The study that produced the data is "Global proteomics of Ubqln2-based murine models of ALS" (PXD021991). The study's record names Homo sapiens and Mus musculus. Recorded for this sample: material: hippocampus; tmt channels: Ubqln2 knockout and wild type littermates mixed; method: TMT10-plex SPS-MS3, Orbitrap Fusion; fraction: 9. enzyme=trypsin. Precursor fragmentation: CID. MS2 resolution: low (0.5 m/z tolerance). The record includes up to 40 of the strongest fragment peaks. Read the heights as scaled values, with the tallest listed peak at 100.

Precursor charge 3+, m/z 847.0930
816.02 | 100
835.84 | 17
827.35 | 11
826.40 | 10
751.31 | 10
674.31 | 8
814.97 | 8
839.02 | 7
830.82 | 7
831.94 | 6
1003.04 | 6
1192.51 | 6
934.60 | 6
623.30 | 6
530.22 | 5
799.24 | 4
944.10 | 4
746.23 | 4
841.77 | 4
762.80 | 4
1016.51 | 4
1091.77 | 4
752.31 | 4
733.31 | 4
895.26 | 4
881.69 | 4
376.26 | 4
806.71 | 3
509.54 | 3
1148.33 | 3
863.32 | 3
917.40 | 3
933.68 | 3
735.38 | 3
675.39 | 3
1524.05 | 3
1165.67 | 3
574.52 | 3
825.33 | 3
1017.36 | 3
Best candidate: (+229.16)-EVTDGIVSTFNMHQQSC(+57.02)K(+229.16), highly likely
PTMs: a TMT 6/10/11-plex tag on the N-terminus, carbamidomethylation on C17 and a TMT 6/10/11-plex tag on K18 | Molecular formula: C102[13C]8H177N27[15N]2O35S2 | Calculated mass: 2538.2612 Da | Mass error: -1.6 ppm | Bonds covered: 6 of 17 | Source protein: Neuron navigator 1 (Nav1, Q8CH77) | Position in protein: 1580-1597 | Observed mass: 2538.257 Da
Identified fragments: 376.26 y1; 623.30 y3; 674.31 b4; 675.39 b4 isotope; 733.31 y4-18; 751.31 y4; 752.31 y4 isotope; 826.40 b6-18; 827.35 b6-17; 830.82 b13^2; 895.26 b14^2; 933.68 y14^2; 1016.51 y6; 1017.36 y6 isotope